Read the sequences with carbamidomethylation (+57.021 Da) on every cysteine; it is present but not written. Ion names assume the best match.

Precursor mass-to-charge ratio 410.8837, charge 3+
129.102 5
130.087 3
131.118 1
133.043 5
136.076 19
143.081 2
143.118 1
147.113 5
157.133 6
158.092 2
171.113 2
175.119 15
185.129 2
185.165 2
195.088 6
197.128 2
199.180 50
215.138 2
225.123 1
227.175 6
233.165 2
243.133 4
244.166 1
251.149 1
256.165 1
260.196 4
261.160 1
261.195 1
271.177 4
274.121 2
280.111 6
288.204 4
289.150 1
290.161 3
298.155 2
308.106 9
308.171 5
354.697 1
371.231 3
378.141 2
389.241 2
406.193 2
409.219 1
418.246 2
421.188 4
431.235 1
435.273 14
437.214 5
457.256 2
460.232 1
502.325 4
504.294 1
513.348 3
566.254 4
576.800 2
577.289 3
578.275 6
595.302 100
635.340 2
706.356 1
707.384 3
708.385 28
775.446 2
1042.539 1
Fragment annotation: y1 = 147.113; y2 = 260.196; y3 = 389.241; y4 = 502.325; b2 = 195.088; b3 = 308.171; b4 = 437.214; b5 = 566.254; y1-H2O = 129.102; y1-NH3 = 130.087; y3-H2O = 371.231; b3-H2O = 290.161; a4 = 409.219; Y immonium = 136.076
ID: HGIEEYLEIK
Chance of being right: 99%
Error: +0.1 ppm; Explained intensity: 18%; Bonds covered: 8 of 9; Precursor neutral mass: 1229.629 Da; Residues whose order the peaks leave open: H1-G2

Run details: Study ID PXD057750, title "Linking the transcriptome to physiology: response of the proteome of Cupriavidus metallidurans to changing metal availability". Species of origin: Cupriavidus metallidurans CH34. Recorded for this sample: medium: Tris-buffered mineral salt medium with sodium gluconate. The proteins were cleaved with trypsin. Instrument used: Orbitrap Exploris 480. Fragmentation used: HCD.